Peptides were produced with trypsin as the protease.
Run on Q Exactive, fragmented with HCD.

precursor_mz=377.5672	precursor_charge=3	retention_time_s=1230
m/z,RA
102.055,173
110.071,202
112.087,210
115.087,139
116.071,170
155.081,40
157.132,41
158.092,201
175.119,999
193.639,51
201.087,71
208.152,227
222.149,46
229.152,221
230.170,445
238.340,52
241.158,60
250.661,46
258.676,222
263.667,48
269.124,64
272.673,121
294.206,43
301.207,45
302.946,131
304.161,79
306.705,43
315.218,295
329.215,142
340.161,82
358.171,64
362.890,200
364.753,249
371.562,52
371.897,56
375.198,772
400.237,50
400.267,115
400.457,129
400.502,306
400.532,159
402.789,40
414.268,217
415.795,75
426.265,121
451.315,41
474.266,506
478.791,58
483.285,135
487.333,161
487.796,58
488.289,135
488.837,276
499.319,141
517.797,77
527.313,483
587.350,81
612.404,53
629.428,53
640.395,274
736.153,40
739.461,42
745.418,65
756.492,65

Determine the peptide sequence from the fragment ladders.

The 3+ precursor ion, m/z 377.5672, has neutral mass 1129.680 Da.

Here is the y series, read from the C-terminus and starting from water plus a proton (19.018):
y1 175.119: +156.101 = R
y2 304.161: +129.042 = E
y3 375.198: +71.037 = A
y4 474.266: +99.068 = V
y5 587.350: +113.084 = L/I
y7 745.418: +158.068 = a gap that fits A + S, or G + T (order open)
Gap from the last y ion to MH+: 385.27 = R with the terminal +229.16

Sequence with mass gaps: [TMT6plex]-R{158.068}LVAER. Read L as L or I.

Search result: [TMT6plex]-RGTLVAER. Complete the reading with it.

GT accounts for the 158.068 gap (calc. 158.069).
Total: 1129.677 Da calculated, 1129.680 Da from the precursor.

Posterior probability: 99%
Fragment matches: imm. E (102.06), imm. R-NH3 (112.09), y1-NH3 (158.09), y1 (175.12), b1++ (193.64), internal AE (201.09), b2++ (222.15), intact tag (230.17), b3-H2O++ (263.67), b3++ (272.67), y2 (304.16), b4++ (329.22), y3-NH3 (358.17), prec-H2O+++ (371.56), prec-H2O+++ isotope (371.90), y3 (375.20), b6++ (414.27), b2-NH3 (426.27), y4 (474.27), b7++ (478.79), b3-NH3 (527.31), y5 (587.35), b4-NH3 (640.40), b5-NH3 (739.46), y7 (745.42), b5 (756.49)